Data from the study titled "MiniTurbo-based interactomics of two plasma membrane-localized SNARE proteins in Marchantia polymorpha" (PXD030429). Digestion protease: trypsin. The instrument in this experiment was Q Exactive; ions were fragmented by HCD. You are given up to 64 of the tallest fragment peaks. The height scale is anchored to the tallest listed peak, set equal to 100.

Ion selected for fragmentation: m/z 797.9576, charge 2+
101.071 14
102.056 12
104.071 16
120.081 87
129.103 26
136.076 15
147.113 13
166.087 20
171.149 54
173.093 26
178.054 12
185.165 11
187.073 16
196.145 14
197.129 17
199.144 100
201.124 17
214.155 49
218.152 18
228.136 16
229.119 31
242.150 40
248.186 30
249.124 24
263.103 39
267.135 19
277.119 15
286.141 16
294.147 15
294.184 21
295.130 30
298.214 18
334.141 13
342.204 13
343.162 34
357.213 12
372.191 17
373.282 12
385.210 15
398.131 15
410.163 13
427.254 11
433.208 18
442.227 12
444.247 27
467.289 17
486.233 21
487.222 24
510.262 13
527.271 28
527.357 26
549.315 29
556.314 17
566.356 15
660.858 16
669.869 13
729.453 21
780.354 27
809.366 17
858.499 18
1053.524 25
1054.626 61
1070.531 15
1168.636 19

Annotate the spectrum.
147.113: y1 | 218.152: y2 | 527.357: y5 | 729.453: y7 | 858.499: y8 | 1054.626: y10 | 199.144: b2 | 298.214: b3 | 427.254: b4 | 129.103: y1-H2O | 201.124: y2-NH3 | 171.149: a2 | 343.162: int VEN | 102.056: Imm-E

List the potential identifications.
VVVENPVETTPIVAK
Estimated probability: 99%

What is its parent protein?
C2H2-type domain-containing protein (AXG93_93s1050, A0A176WS62), residues 906 to 920 (not unique: other genes encoding it, 1).

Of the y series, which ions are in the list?
y1, y2, y5, y7, y8 and y10.